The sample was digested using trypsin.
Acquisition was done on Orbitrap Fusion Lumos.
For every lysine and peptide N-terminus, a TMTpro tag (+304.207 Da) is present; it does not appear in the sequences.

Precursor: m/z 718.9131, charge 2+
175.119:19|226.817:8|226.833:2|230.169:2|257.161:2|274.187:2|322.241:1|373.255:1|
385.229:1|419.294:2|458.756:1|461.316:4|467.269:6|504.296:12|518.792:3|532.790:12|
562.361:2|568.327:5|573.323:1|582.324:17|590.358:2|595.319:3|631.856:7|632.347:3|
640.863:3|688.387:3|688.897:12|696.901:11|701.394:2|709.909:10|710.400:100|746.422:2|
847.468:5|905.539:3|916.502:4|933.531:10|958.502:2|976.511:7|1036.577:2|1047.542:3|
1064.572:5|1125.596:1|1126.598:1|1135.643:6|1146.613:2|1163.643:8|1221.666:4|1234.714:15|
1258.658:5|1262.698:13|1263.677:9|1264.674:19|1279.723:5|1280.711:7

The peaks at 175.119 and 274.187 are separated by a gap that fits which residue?
A difference of 99.068 is observed; it matches valine (V), residue mass 99.068.

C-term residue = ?
Arginine, R.

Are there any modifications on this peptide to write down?
No, nothing to report.

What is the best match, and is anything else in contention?
RETLEMVVR (near certain, 99%)

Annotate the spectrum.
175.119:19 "y1"|226.817:8 "?"|226.833:2 "?"|230.169:2 "?"|257.161:2 "y2-NH3"|274.187:2 "y2"|322.241:1 "?"|373.255:1 "y3"|
385.229:1 "?"|419.294:2 "?"|458.756:1 "b5-NH3(2+)"|461.316:4 "b1"|467.269:6 "b5(2+)"|504.296:12 "y4"|518.792:3 "?"|532.790:12 "b6(2+)"|
562.361:2 "a2"|568.327:5 "?"|573.323:1 "?"|582.324:17 "b7(2+)"|590.358:2 "b2"|595.319:3 "?"|631.856:7 "b8(2+)"|632.347:3 "?"|
640.863:3 "?"|688.387:3 "?"|688.897:12 "?"|696.901:11 "?"|701.394:2 "?"|709.909:10 "prec-H2O(2+)"|710.400:100 "prec-NH3(2+)"|746.422:2 "y6"|
847.468:5 "y7"|905.539:3 "a5"|916.502:4 "b5-NH3"|933.531:10 "b5"|958.502:2 "y8-H2O"|976.511:7 "y8"|1036.577:2 "a6"|1047.542:3 "b6-NH3"|
1064.572:5 "b6"|1125.596:1 "?"|1126.598:1 "?"|1135.643:6 "a7"|1146.613:2 "b7-NH3"|1163.643:8 "b7"|1221.666:4 "?"|1234.714:15 "a8"|
1258.658:5 "?"|1262.698:13 "b8"|1263.677:9 "?"|1264.674:19 "?"|1279.723:5 "?"|1280.711:7 "?"

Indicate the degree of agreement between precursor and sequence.
A theoretical m/z of 718.9144 puts the error at -1.8 ppm.